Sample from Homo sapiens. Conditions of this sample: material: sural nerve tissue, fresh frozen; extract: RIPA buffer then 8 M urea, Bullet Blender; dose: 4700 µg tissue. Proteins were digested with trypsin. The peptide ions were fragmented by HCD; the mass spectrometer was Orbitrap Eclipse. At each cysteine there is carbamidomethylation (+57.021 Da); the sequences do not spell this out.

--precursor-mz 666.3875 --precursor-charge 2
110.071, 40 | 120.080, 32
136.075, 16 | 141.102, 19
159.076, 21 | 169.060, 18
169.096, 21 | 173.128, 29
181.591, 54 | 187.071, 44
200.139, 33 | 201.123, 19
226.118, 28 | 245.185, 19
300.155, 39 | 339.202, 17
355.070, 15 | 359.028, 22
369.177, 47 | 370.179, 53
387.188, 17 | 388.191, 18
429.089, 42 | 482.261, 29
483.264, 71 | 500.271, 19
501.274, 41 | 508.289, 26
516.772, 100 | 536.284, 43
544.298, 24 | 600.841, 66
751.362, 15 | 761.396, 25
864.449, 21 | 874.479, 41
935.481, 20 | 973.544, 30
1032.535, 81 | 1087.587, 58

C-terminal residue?
That is leucine or isoleucine (L/I).

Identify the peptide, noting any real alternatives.
IGDLHPQIVNLL
Estimated confidence: 0.99
Other candidates: -

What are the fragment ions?
H immonium (110.071); y2 (245.185); int PQI (339.202); a5 (508.289); b5 (536.284); b10^2 (544.298); b11^2 (600.841); b7 (761.396); b8 (874.479); b9 (973.544); b10 (1087.587)

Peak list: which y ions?
y2.

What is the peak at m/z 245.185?
The signal at m/z 245.185 corresponds to y2, namely the last 2 residues (LL), charge 1+.

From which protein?
Collagen alpha-3(VI) chain (COL6A3, P12111), residues 1002 to 1013.

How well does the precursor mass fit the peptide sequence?
Expected m/z 666.3877; deviation -0.3 ppm.